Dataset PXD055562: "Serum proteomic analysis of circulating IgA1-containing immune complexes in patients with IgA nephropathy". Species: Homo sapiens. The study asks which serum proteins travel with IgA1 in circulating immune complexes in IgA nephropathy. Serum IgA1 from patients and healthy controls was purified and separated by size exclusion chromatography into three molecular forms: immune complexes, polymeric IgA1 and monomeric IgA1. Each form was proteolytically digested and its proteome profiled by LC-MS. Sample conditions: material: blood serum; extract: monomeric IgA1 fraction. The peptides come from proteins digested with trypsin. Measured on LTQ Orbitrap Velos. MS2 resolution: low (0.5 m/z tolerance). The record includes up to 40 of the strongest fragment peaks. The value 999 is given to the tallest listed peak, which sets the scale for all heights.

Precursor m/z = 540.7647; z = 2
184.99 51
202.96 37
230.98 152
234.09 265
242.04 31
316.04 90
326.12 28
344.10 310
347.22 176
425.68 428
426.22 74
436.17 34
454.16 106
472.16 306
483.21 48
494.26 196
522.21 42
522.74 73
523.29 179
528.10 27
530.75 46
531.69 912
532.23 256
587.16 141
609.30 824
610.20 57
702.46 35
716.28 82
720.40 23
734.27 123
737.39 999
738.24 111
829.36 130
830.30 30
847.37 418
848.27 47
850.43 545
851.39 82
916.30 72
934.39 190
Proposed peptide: DDLQDFLSK
Chance of being right: 99%
Runners-up: none
Modified residues: none
Theoretical neutral mass: 1079.5135 Da
Mass error: +1.2 ppm
Matched intensity: 89%
Bond coverage: 8 of 8
Species: Homo sapiens
Precursor neutral mass: 1079.515 Da
Specificity: one end was not made by the enzyme
Order taken from the database: none
Peaks accounted for: 202.96 a2, 230.98 b2, 234.09 y2, 316.04 a3, 326.12 b3-H2O, 344.10 b3, 347.22 y3, 425.68 y7++, 454.16 b4-H2O, 472.16 b4, 483.21 y8++, 494.26 y4, 531.69 prec-H2O++, 587.16 b5, 609.30 y5, 610.20 y5 iso1, 716.28 b6-H2O, 720.40 y6-NH3, 734.27 b6, 737.39 y6, 738.24 y6 iso1, 829.36 b7-H2O, 847.37 b7, 848.27 b7 iso1, 850.43 y7, 851.39 y7 iso1, 916.30 b8-H2O, 934.39 b8